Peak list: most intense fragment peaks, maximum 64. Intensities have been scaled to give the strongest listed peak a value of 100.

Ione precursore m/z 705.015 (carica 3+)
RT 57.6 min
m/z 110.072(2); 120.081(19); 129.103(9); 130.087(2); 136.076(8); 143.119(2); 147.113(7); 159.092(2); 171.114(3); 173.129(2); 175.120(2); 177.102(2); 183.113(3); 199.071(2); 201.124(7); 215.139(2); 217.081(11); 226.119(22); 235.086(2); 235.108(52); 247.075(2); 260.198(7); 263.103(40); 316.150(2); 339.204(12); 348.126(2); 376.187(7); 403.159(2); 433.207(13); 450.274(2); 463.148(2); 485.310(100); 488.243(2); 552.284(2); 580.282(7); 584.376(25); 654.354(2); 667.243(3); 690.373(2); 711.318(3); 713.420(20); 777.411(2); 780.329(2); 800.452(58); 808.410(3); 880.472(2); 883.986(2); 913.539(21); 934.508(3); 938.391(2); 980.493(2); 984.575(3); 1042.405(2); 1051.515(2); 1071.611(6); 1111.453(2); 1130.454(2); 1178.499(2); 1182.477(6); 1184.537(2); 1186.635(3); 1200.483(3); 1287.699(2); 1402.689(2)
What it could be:
1) DFLGFMDTDSALSEVPQLK, almost certain
Modified residues: none | Chemical formula: C94H145N21O32S | Monoisotopic mass: 2112.0085 Da | Intensity explained: 88% | Backbone bonds with an ion: 15 of 18 | Species: Homo sapiens
Peak identities:
  120.081 F immonium
  129.103 y1-H2O
  130.087 y1-NH3
  143.119 internal LG-CO
  147.113 y1
  171.114 internal LG
  173.129 internal LS-CO
  183.113 internal LS-H2O
  199.071 internal DT-H2O
  201.124 internal LS
  217.081 internal DT
  226.119 internal PQ
  235.108 a2
  247.075 internal MD
  260.198 y2
  263.103 b2
  316.150 internal SEV
  339.204 internal PQL
  348.126 internal MDT
  376.187 b3
  433.207 b4
  463.148 internal MDTD
  485.310 y4
  552.284 a5
  580.282 b5
  584.376 y5
  711.318 b6
  713.420 y6
  800.452 y7
  913.539 y8
  984.575 y9
  1071.611 y10
  1111.453 b10-H2O
  1182.477 b11-H2O
  1186.635 y11
  1200.483 b11

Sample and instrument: Sampled organism(s): Homo sapiens. The protein sample was treated with trypsin for digestion. Fragmented using HCD.